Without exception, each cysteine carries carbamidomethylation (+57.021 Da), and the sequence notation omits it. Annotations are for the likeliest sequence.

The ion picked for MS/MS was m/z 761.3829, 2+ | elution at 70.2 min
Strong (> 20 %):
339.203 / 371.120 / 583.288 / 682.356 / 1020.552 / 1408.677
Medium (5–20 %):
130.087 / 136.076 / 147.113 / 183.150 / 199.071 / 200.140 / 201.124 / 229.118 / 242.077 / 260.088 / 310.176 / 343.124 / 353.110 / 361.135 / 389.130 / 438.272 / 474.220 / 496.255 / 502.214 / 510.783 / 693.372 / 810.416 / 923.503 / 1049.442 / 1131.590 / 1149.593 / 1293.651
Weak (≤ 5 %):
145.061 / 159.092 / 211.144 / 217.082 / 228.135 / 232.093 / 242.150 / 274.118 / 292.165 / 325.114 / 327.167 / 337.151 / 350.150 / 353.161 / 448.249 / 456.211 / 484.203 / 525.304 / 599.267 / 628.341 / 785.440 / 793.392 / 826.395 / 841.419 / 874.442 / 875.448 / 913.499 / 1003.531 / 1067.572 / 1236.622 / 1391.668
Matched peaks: 130.087 is y1-NH3 | 136.076 is immonium Y | 145.061 is int(GS) | 147.113 is y1 | 159.092 is immonium W | 183.150 is int(PL-CO) | 199.071 is int(SE-H2O) | 200.140 is int(QV-CO) | 201.124 is a2 | 211.144 is int(PL) | 217.082 is int(SE) | 228.135 is int(QV) | 229.118 is b2 | 242.077 is int(N[+0.9840]GS-H2O) | 242.150 is int(LQ) | 260.088 is int(N[+0.9840]GS) | 274.118 is int(SW) | 292.165 is y2-H2O | 310.176 is y2 | 339.203 is int(PLQ) | 350.150 is int(WY) | 389.130 is int(N[+0.9840]GSE) | 438.272 is int(PLQV) | 474.220 is a5 | 484.203 is b5-H2O | 496.255 is y3 | 502.214 is b5 | 510.783 is y8++ | 525.304 is int(PLQVS) | 583.288 is y4 | 599.267 is b6 | 682.356 is y5 | 793.392 is y6-NH3 | 810.416 is y6 | 923.503 is y7 | 1003.531 is y8-NH3 | 1020.552 is y8 | 1131.590 is y9-H2O | 1149.593 is y9 | 1236.622 is y10 | 1293.651 is y11 | 1408.677 is y12
Proposed peptide: IN[+0.9840]GSEPLQVSWYK [99%]
Modified residues: deamidation on N2
Chemical formula: C70H104N16O22
Precursor error: +0.1 ppm
Cleavages seen: 12 of 12
Protein match: Titin (Ttn, A2ASS6)
Protein positions: 8027-8039
Order not shown by the fragments: none

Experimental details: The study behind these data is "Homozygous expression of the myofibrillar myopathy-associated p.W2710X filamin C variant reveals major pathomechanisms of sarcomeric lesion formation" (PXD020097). Sample from Mus musculus. Laser microdissection of type I and II soleus fiber sarcoplasm; formic acid lysis, reduction/alkylation, tryptic digestion; ~200 ng peptides on UltiMate 3000 nano LC coupled to Q Exactive, label-free DDA; Mascot search, spectral counting. Sample conditions: material: soleus muscle fiber sarcoplasm, laser-microdissected; extract: tryptic digest. Protease: trypsin. The instrument used was Q Exactive.